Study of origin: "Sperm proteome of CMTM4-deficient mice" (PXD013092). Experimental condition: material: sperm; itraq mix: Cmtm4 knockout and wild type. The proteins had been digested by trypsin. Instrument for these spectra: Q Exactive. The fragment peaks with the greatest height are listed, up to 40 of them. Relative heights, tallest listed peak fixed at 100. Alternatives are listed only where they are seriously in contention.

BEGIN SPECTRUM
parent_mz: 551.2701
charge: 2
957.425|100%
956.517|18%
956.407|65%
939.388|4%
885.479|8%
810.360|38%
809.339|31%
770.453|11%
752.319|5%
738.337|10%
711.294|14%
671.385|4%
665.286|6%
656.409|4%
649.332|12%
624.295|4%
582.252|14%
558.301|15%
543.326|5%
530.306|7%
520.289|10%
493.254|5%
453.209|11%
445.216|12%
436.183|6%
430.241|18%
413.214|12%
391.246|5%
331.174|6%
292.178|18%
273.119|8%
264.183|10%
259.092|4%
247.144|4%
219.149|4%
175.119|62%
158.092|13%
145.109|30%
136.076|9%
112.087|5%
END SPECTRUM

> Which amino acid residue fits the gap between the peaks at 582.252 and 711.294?
The residue matching the gap of 129.042 is glutamate (E), residue mass 129.043.

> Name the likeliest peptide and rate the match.
(itraq4)-FVEEYDR
Probability correct: 99%

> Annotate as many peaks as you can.
175.12 (y1); 810.36 (y6); 145.11 (tag ion); 292.18 (b1); 711.29 (y5); 582.25 (y4); 158.09 (y1-NH3); 649.33 (b4); 453.21 (y3); 520.29 (b3); 264.18 (a1); 136.08 (immonium Y); 273.12 (y2-NH3); 436.18 (y3-NH3); 391.25 (b2); 112.09 (immonium R-NH3)

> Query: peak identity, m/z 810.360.
What appears at m/z 810.360 is y6, namely the last 6 residues (VEEYDR), charge 1+.

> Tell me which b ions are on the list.
b1, b2, b3 and b4.

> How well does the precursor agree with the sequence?
The calculated m/z is 551.2703, so the error is -0.3 ppm.